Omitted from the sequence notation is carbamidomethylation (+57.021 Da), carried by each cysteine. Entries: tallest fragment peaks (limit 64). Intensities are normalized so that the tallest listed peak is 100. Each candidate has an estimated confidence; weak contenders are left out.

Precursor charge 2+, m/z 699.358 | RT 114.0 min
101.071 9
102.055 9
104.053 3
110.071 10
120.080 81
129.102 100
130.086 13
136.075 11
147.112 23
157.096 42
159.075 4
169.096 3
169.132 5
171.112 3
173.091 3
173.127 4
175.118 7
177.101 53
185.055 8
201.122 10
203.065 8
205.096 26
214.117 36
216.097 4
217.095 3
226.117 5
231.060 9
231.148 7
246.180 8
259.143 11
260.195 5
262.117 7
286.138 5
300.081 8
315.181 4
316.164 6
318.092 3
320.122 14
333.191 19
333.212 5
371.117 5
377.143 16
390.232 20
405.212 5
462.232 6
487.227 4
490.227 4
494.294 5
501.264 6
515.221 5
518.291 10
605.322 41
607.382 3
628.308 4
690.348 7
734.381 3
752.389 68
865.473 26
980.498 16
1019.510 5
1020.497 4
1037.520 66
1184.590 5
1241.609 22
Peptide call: GVGFGDIFSQGSVK
Conf.: high, 99%
Monoisotopic mass: 1396.6987 Da
Explained intensity: 79%
Bond coverage: 12 of 13
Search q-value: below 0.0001
Protein match: Osteoclast-stimulating factor 1 (CD2AP, A0A671TZT2)
Protein positions: 220-233
Protein's organism: Sparus aurata
Assigned peaks: 101.071 -> imm Q | 120.080 -> imm F | 129.102 -> a2 | 130.086 -> y1-NH3 | 147.112 -> y1 | 157.096 -> b2 | 177.101 -> internal GF-CO | 205.096 -> internal GF | 214.117 -> b3 | 216.097 -> internal SQ | 246.180 -> y2 | 262.117 -> internal GFG | 286.138 -> internal GDI | 320.122 -> internal FGD | 333.212 -> y3 | 377.143 -> internal GFGD | 390.232 -> y4 | 501.264 -> y5-NH3 | 515.221 -> b6-H2O | 518.291 -> y5 | 605.322 -> y6 | 628.308 -> b7-H2O | 690.348 -> precursor-H2O²⁺ | 734.381 -> y7-H2O | 752.389 -> y7 | 865.473 -> y8 | 980.498 -> y9 | 1019.510 -> y10-H2O | 1020.497 -> y10-NH3 | 1037.520 -> y10 | 1184.590 -> y11 | 1241.609 -> y12

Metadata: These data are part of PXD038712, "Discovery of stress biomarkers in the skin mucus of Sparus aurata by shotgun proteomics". This sample is of Sparus aurata origin. The sample: material: skin mucus; treatment: hypoxia. For digestion, trypsin was used. Mass spectrometer used: Q Exactive.